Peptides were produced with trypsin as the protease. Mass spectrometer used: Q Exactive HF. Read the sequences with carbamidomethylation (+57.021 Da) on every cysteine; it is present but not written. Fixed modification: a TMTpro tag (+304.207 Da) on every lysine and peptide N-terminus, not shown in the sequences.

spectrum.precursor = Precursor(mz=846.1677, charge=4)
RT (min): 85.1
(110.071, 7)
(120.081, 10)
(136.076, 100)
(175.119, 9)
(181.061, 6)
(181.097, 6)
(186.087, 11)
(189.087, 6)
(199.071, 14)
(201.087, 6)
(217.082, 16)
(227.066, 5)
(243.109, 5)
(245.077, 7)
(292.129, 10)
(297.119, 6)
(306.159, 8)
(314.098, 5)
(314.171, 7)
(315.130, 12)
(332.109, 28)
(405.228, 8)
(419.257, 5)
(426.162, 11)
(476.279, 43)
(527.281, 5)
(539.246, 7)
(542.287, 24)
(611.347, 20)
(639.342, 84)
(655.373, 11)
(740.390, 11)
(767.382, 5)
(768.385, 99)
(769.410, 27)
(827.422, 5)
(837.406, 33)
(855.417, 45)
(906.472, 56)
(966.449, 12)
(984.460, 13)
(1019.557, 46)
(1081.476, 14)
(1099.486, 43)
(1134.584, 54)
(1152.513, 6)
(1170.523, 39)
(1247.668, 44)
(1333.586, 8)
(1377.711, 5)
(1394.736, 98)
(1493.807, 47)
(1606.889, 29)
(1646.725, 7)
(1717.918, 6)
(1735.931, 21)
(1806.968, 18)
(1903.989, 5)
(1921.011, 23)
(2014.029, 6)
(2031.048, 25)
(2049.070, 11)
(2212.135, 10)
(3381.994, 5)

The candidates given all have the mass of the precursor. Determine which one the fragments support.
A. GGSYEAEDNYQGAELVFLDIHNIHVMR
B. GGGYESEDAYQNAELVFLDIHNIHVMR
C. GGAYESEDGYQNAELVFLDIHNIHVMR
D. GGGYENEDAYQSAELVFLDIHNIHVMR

Chosen: B (GGGYESEDAYQNAELVFLDIHNIHVMR).

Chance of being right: 99%
Identified fragments: 110.071: imm(H), 120.081: imm(F), 136.076: imm(Y), 175.119: y1+, 186.087: internal NA, 189.087: internal ES-CO, 199.071: internal ES-H2O, 201.087: internal AE, 217.082: internal ES, 227.066: internal ED-H2O, 243.109: internal QN, 245.077: internal ED, 292.129: internal YQ, 297.119: internal NAE-H2O, 306.159: y2+, 314.098: internal SED-H2O, 314.171: internal AEL, 315.130: internal NAE, 332.109: internal SED, 405.228: y3+, 419.257: b2+, 476.279: b3+, 542.287: y4+, 611.347: a4+, 639.342: b4+, 655.373: y5+, 740.390: a5+, 768.385: b5+, 769.410: y6+, 827.422: a6+, 837.406: b6-H2O+, 855.417: b6+, 906.472: y7+, 966.449: b7-H2O+, 984.460: b7+, 1019.557: y8+, 1081.476: b8-H2O+, 1099.486: b8+, 1134.584: y9+, 1152.513: b9-H2O+, 1170.523: b9+, 1247.668: y10+, 1333.586: b10+, 1377.711: y11-NH3+, 1394.736: y11+, 1493.807: y12+, 1606.889: y13+, 1646.725: b13+, 1717.918: y14-H2O+, 1735.931: y14+, 1806.968: y15+, 1903.989: y16-NH3+, 1921.011: y16+, 2031.048: y17-H2O+, 2049.070: y17+, 2212.135: y18+